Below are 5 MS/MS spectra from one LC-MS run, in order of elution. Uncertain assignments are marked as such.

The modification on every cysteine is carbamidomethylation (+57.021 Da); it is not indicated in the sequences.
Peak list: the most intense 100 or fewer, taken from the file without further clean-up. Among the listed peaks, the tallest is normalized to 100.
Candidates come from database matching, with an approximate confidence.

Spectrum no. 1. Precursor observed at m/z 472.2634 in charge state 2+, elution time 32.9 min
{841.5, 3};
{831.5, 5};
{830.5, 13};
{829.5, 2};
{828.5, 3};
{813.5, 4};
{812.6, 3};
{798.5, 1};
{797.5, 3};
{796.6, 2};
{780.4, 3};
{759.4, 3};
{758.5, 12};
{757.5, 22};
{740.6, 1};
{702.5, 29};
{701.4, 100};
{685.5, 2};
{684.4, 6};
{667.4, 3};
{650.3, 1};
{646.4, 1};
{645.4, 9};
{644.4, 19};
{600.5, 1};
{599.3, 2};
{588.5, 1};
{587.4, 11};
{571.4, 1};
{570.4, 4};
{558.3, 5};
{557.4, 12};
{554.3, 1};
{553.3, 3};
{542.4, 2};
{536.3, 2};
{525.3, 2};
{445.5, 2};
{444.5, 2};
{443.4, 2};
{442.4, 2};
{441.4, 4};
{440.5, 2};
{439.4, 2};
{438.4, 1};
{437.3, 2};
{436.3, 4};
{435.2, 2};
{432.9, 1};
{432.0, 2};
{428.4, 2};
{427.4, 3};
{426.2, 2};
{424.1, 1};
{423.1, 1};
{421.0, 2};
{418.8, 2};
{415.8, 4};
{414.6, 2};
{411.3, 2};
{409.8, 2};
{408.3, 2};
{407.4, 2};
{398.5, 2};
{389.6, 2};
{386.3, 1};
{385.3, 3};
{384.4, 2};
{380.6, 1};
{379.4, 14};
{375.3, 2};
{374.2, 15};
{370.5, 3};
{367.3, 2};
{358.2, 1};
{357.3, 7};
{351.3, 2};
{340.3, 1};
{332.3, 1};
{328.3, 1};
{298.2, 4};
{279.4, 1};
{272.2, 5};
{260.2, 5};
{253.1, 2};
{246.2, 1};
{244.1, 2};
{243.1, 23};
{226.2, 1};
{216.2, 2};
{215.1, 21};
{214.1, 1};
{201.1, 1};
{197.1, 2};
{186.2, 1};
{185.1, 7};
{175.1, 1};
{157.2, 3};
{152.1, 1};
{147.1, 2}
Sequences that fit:
- LENNVNLK (85%)
- another sequence or form (15%)
Calculated mass: 942.5134 Da
Taxon: Mesomycoplasma hyopneumoniae
Observed mass: 942.512 Da
Peak assignments:
260.2 → y2 +LK
374.2 → y3 +N
587.4 → y5 +NV
701.4 → y6 +N
830.5 → y7 +E
415.8 → y7^2
243.1 → b2 +LE
797.5 → b7
813.5 → y7-NH3
553.3 → b5-NH3
667.4 → b6-NH3
780.4 → b7-NH3
215.1 → a2
375.3 → y3 13C
554.3 → b5-NH3 13C
588.5 → y5 13C
702.5 → y6 13C
798.5 → b7 13C
831.5 → y7 13C

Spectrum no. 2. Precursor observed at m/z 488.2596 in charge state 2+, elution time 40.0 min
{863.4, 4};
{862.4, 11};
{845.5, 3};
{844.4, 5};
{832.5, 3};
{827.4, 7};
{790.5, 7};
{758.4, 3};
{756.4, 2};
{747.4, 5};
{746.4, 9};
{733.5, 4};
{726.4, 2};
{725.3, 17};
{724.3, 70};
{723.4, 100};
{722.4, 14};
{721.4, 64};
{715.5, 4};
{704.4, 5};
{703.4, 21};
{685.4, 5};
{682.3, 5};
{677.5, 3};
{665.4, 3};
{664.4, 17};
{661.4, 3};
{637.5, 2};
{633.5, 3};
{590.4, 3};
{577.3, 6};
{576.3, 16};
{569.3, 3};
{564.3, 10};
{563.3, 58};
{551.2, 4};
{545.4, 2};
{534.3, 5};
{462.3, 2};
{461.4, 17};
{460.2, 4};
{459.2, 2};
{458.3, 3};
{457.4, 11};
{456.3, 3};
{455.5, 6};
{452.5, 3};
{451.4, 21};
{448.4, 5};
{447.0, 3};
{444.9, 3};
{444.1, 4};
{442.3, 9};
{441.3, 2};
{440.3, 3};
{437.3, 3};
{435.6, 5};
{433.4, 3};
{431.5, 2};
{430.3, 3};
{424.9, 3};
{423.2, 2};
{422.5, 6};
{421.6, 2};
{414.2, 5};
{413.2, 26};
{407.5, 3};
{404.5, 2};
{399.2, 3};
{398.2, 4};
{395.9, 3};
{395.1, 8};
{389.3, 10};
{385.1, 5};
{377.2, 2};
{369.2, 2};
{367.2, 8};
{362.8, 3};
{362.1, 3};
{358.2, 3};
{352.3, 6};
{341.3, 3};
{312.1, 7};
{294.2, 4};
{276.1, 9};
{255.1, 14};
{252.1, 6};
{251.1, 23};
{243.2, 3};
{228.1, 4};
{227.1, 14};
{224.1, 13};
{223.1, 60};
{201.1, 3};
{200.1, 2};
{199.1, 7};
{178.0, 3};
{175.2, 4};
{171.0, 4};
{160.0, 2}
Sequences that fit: unidentified
Observed mass: 974.505 Da

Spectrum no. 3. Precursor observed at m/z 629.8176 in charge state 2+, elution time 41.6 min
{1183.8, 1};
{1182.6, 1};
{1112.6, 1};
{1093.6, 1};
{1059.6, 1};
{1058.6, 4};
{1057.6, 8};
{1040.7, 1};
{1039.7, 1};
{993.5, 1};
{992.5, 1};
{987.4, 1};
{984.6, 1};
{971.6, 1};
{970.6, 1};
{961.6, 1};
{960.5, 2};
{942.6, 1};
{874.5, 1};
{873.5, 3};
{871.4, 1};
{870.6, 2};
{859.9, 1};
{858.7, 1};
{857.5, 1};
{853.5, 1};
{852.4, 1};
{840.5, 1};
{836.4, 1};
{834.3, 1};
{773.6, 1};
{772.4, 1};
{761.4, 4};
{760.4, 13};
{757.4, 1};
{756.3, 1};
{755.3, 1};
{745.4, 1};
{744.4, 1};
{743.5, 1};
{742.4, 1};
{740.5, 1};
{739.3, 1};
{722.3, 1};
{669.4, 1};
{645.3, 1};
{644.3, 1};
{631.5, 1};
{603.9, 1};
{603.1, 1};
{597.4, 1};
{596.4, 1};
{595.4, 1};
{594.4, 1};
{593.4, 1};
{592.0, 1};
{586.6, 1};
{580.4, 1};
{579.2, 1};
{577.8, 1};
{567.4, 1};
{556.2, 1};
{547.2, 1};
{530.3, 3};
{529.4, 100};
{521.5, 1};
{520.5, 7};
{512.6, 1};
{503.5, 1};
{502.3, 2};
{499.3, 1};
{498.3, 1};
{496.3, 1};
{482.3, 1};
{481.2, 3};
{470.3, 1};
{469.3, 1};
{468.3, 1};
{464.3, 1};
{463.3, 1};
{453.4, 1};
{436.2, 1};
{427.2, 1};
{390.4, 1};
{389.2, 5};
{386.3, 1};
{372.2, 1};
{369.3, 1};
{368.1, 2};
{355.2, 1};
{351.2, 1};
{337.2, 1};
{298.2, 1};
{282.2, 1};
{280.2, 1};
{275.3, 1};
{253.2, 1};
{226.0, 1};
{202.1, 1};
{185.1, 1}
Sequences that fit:
- SNPSIEEINQK (99%)
Calculated mass: 1257.6201 Da
Taxon: Mesomycoplasma hyopneumoniae
Observed mass: 1257.621 Da
Peak assignments:
389.2 → y3 +NQK
502.3 → y4 +I
760.4 → y6 +EE
873.5 → y7 +I
960.5 → y8 +S
1057.6 → y9 +P
529.4 → y9^2
870.6 → b8
520.5 → y9-H2O^2
481.2 → b5-H2O
390.4 → y3 13C
482.3 → b5-H2O 13C
503.5 → y4 13C
761.4 → y6 13C
871.4 → b8 13C
874.5 → y7 13C
961.6 → y8 13C
1058.6 → y9 13C

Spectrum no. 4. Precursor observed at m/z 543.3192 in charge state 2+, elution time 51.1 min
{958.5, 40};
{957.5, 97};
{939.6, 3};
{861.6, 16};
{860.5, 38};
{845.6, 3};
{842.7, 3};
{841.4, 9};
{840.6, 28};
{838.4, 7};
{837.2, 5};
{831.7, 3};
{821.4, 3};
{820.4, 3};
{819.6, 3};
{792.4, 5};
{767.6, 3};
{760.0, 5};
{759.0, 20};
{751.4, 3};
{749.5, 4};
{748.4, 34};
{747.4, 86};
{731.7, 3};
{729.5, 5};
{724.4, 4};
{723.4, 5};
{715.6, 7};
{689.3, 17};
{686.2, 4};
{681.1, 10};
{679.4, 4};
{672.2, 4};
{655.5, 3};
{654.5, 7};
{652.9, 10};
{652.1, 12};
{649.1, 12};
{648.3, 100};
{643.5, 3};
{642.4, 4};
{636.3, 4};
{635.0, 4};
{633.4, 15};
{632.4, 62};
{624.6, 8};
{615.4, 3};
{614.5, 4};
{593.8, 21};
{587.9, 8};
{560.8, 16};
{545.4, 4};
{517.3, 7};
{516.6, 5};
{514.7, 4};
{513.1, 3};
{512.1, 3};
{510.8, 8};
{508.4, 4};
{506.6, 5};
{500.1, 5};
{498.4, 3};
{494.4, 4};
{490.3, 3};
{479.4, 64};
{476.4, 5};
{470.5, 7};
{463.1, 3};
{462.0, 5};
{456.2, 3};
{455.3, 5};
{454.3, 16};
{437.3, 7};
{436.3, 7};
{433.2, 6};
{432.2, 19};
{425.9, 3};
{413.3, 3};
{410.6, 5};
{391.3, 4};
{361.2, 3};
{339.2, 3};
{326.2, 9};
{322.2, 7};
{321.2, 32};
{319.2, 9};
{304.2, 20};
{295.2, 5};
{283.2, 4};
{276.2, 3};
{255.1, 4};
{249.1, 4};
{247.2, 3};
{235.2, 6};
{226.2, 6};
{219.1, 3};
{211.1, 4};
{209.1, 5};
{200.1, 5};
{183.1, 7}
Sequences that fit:
- KPLDSIISGR (99%)
Calculated mass: 1084.6241 Da
Taxon: Mesomycoplasma hyopneumoniae
Observed mass: 1084.624 Da
Peak assignments:
319.2 → y3 +SGR
432.2 → y4 +I
632.4 → y6 +SI
747.4 → y7 +D
860.5 → y8 +L
957.5 → y9 +P
479.4 → y9^2
226.2 → b2 +KP
339.2 → b3 +L
454.3 → b4 +D
939.6 → y9-H2O
209.1 → b2-NH3
321.2 → b3-H2O
436.3 → b4-H2O
437.3 → b4-NH3
433.2 → y4 13C
455.3 → b4 13C
633.4 → y6 13C
748.4 → y7 13C
861.6 → y8 13C
958.5 → y9 13C

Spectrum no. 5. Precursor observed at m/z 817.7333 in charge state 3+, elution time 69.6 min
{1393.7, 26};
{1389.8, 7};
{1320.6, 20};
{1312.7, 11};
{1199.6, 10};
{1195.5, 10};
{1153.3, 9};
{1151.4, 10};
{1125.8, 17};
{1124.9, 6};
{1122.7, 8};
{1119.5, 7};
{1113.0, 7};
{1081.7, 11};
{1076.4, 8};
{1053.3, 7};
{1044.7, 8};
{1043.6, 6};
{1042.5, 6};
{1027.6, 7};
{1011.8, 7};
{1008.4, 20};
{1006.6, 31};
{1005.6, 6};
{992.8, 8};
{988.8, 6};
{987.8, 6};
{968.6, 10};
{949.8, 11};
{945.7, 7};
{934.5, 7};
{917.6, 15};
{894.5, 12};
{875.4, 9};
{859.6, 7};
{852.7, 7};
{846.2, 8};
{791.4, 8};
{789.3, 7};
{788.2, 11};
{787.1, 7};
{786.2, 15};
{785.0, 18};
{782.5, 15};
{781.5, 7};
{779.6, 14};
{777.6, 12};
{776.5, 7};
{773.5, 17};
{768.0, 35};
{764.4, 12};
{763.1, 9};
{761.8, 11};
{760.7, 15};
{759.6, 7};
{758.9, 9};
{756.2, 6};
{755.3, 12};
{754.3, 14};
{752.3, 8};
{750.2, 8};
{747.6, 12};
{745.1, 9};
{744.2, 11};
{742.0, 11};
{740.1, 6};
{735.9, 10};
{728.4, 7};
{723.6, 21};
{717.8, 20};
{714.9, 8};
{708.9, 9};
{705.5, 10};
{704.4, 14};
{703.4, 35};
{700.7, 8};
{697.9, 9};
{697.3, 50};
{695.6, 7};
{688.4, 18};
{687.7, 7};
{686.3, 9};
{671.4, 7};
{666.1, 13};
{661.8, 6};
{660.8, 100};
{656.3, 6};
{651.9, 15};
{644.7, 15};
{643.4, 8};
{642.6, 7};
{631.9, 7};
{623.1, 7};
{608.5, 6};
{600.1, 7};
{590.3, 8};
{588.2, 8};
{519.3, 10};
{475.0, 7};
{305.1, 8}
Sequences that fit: unassigned
Observed mass: 2450.178 Da

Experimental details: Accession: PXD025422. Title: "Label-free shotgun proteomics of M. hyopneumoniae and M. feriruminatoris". Organisms in this study: Mesomycoplasma hyopneumoniae 232 and Mycoplasma feriruminatoris. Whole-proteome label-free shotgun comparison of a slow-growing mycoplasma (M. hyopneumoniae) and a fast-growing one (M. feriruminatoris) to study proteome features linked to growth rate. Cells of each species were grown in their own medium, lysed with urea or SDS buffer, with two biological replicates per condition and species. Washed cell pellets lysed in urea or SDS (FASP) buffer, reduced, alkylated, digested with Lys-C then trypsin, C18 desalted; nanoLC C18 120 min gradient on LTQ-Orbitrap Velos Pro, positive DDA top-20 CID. Sample details: strain: 232; material: cells; medium: Hayflick medium without glucose with 0.5% sodium pyruvate; time: 48 h growth. Enzymatic digestion was performed using trypsin. Instrument: LTQ Orbitrap Velos, CID. Fragment tolerance: 0.5 m/z.